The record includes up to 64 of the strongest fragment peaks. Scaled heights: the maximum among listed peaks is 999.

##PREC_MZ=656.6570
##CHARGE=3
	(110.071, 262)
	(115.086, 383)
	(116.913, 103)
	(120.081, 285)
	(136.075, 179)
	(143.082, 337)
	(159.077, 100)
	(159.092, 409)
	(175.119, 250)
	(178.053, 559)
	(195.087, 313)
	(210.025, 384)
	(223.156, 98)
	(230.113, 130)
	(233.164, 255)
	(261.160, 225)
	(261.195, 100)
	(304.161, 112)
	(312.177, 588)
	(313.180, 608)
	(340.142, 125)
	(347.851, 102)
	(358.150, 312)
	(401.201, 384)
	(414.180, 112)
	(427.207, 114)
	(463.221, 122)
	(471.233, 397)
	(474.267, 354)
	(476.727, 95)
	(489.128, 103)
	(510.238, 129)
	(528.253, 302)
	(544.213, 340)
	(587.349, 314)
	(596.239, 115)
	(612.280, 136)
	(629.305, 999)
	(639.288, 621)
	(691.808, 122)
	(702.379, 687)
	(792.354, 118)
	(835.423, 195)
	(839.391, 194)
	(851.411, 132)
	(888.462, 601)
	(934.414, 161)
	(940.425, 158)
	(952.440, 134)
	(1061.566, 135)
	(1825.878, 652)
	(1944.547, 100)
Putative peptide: AASGADHQITQWDLAVER
Conf.: confident, 99%
Mods: none | Bonds covered: 9 of 17 | From protein: Glutamate-rich WD repeat-containing protein 1 (GRWD1, Q9BQ67) | Protein positions: 370-387 | Organism: Homo sapiens | Specificity: one end was not made by the enzyme
Ion assignments:
- imm. H, 110.071
- a2, 115.086
- b2, 143.082
- imm. W, 159.092
- y1, 175.119
- b3, 230.113
- y2, 304.161
- y4, 474.267
- b10^2, 476.727
- y5, 587.349
- y6, 702.379
- y7, 888.462
- b10, 952.440
- y16, 1825.878

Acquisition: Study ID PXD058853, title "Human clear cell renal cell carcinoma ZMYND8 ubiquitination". The sample analysed here came from Homo sapiens. Sample conditions: strain: HEK293T; material: cell lysate immunoprecipitate; genotype: overexpression of tagged ZMYND8, ubiquitin and SPOP. Digestion: trypsin. Analysis was carried out on LTQ Orbitrap Elite. Fragment m/z values are singly charged equivalents where a charge could be assigned, and as recorded otherwise.